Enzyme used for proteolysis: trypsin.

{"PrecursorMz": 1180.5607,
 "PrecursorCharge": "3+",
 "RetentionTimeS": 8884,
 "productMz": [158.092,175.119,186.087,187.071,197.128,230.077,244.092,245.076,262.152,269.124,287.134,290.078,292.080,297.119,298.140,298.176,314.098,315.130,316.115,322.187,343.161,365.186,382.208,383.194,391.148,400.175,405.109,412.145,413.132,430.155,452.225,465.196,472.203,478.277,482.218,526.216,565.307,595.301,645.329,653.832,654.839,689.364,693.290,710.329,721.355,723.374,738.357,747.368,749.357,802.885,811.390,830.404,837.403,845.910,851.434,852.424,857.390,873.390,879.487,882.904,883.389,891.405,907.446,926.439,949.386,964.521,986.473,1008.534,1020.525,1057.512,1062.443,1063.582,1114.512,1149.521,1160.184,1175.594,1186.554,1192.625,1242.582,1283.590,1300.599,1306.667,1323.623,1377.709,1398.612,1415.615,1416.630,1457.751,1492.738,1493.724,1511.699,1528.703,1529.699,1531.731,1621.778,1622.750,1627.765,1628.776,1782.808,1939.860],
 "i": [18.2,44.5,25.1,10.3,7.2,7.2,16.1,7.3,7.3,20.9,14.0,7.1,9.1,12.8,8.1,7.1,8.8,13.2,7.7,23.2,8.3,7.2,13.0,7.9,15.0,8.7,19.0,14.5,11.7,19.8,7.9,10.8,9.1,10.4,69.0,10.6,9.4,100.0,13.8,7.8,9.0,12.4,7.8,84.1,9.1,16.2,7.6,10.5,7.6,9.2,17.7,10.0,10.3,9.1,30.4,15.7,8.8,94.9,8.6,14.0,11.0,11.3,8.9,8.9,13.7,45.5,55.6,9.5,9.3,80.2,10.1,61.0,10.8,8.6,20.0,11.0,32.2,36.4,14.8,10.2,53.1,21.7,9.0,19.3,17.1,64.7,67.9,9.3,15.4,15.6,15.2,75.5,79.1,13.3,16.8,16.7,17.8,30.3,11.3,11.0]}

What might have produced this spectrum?
NATLSVHQLVENADEC[Carbamidomethyl]MVLDNEALYDIC[Carbamidomethyl]FR
Estimated probability: 0.90
Other candidates: n/a

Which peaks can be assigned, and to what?
y4 at 595.301, y6 at 873.390, y5 at 710.329, y8 at 1057.512, b27++ at 1529.699, y12 at 1528.703, y3 at 482.218, y11 13C at 1416.630, y11 at 1415.615, b10 at 1063.582, y7 at 986.473, y10 at 1300.599, b9 at 964.521, y1 at 175.119, b11 at 1192.625, y9 at 1186.554, b8 at 851.434, y13 13C at 1628.776, b2 at 186.087, y2 at 322.187, b12 at 1306.667, b3-H2O at 269.124, internal ENAD at 430.155, b13 at 1377.709, internal DEC[Carbamidomethyl] at 405.109, a2 at 158.092, y13 at 1627.765, b15++ at 811.390, y11-NH3 at 1398.612, b15 at 1621.778, b7 at 723.374, internal EN at 244.092, b14 at 1492.738, y12-NH3 at 1511.699, internal C[Carbamidomethyl]MV at 391.148, b3 at 287.134, b16-NH3++ at 882.904, b12-NH3++ at 645.329, internal ENA at 315.130, b4-H2O at 382.208, internal ENA-H2O at 297.119, b13++ at 689.364, b16++ at 891.405, b11-NH3 at 1175.594, y3-NH3 at 465.196, internal VHQL at 478.277, internal AD at 187.071, y10-NH3 at 1283.590, b15-NH3++ at 802.885, internal LDNE at 472.203, internal C[Carbamidomethyl]M at 292.080, internal VEN at 343.161, internal SVHQ at 452.225, b4-NH3 at 383.194, b12++ at 653.832, y5-NH3 at 693.290, internal ADE at 316.115, b14-NH3++ at 738.357, internal DE at 245.076, internal DN at 230.077, internal EC[Carbamidomethyl] at 290.078